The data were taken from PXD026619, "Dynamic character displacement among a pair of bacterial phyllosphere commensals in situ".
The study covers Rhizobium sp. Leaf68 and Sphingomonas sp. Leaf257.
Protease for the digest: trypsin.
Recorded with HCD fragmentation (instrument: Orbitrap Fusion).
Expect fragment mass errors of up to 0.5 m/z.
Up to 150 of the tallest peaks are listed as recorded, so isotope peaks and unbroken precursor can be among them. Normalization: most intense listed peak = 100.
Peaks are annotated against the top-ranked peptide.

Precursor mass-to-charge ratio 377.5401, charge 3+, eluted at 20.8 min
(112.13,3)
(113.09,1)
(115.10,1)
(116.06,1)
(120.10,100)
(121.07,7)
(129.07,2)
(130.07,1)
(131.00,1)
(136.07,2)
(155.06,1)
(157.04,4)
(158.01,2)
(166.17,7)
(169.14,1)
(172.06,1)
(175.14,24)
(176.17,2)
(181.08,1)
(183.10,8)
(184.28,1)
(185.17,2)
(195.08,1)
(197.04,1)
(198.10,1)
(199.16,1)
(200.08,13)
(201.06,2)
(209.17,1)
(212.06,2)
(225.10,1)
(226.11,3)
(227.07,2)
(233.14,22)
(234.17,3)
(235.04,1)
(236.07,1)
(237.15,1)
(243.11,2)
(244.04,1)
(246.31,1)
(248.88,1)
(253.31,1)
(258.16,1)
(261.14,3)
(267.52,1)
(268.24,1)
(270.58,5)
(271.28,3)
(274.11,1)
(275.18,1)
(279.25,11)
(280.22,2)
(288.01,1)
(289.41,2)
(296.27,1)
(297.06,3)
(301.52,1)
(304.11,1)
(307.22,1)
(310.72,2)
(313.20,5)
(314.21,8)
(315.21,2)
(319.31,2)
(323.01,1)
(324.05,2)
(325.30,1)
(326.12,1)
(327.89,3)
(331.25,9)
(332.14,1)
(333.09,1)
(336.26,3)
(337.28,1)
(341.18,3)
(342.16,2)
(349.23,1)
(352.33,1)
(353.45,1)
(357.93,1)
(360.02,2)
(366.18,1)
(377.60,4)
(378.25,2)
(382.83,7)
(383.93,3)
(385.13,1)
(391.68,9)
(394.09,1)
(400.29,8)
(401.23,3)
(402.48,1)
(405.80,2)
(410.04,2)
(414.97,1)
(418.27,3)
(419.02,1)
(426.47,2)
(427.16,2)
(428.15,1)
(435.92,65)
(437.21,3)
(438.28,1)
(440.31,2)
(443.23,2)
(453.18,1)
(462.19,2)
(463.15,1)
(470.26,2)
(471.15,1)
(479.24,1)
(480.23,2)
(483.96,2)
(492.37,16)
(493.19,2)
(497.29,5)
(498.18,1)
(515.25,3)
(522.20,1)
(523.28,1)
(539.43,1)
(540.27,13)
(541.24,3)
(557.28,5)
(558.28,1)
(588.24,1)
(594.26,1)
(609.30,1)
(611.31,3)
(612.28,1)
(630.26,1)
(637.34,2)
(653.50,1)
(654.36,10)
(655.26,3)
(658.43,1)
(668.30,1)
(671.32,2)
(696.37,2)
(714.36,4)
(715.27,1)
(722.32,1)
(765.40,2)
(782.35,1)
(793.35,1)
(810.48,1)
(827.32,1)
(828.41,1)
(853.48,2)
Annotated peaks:
175.14: y1
331.25: y2
279.25: y4++
400.29: y6++
435.92: y7++
492.37: y8++
261.14: b2
313.20: y2-H2O
540.27: y4-NH3
233.14: a2
654.36: y5-NH3 or b6-NH3
120.10: imm(F)
541.24: y4-NH3 iso1
Top candidate: FLAQNPERR
Match confidence: 99%
Chemical formula: C49H79N17O14; Explained intensity: 52%; Bond coverage: 6 of 8